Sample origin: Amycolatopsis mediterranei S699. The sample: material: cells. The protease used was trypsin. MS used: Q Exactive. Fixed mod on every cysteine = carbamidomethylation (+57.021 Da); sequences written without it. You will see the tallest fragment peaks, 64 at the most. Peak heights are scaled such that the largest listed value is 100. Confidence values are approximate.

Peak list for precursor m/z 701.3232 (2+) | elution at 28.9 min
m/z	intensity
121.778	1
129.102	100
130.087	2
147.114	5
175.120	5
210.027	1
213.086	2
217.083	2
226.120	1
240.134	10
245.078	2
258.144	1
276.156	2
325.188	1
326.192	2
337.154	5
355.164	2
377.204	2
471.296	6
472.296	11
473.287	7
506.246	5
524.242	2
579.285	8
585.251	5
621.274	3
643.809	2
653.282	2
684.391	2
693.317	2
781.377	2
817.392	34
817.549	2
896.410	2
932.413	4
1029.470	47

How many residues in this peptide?
Number of residues: 12.

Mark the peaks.
129.10 [y1-H2O+], 130.09 [y1-NH3+], 147.11 [y1+], 213.09 [int(PD)], 217.08 [a2+], 245.08 [b2+], 258.14 [y2-H2O+], 276.16 [y2+], 355.16 [b3-H2O+], 377.20 [y3+], 506.25 [y4+], 579.29 [y10++], 585.25 [b5+], 621.27 [y5+], 643.81 [y11++], 653.28 [int(PDPVDE)], 781.38 [b7+], 817.39 [y7+], 896.41 [b8+], 932.41 [y8+], 1029.47 [y9+]

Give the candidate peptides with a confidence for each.
1) DEKPDPVDETEK (confidence 0.99)